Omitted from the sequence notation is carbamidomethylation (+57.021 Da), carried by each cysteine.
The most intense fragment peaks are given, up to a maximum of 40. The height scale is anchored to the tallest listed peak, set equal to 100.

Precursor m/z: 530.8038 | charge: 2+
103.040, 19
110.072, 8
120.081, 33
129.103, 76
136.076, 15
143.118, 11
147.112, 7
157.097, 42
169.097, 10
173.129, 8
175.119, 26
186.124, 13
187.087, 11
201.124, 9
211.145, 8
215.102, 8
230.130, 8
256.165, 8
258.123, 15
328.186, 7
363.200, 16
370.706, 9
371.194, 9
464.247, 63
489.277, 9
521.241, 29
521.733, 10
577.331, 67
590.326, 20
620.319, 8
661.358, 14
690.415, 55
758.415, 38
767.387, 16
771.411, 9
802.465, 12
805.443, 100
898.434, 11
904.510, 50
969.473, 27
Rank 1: GVVDLLTSTR, near certain
Modified residues: none; Formula: C45H81N13O16; Calculated monoisotopic mass: 1059.5924 Da; Mass error: +0.6 ppm; Intensity explained: 58%; Bond coverage: 7 of 9; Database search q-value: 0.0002; Protein: Ethanolamine phosphotransferase (Tb10.389.0140, Q388R8); Protein positions: 2-11; Organism: Trypanosoma brucei; Precursor neutral mass: 1059.593 Da; Stretches of unproven order: G1-V2, S8-T9
Peaks accounted for: 129.103 a2, 157.097 b2, 175.119 y1, 215.102 internal-VD, 256.165 b3, 328.186 internal-VDL, 363.200 y3, 371.194 b4, 464.247 y4, 577.331 y5, 690.415 y6, 805.443 y7, 904.510 y8

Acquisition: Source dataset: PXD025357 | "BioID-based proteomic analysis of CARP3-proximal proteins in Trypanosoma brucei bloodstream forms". Organism of origin: Trypanosoma brucei. Recorded for this sample: material: cells; time: bloodstream form. Proteolysis: trypsin. Instrument used: Q Exactive. Fragment m/z values are singly charged equivalents where a charge could be assigned, and as recorded otherwise.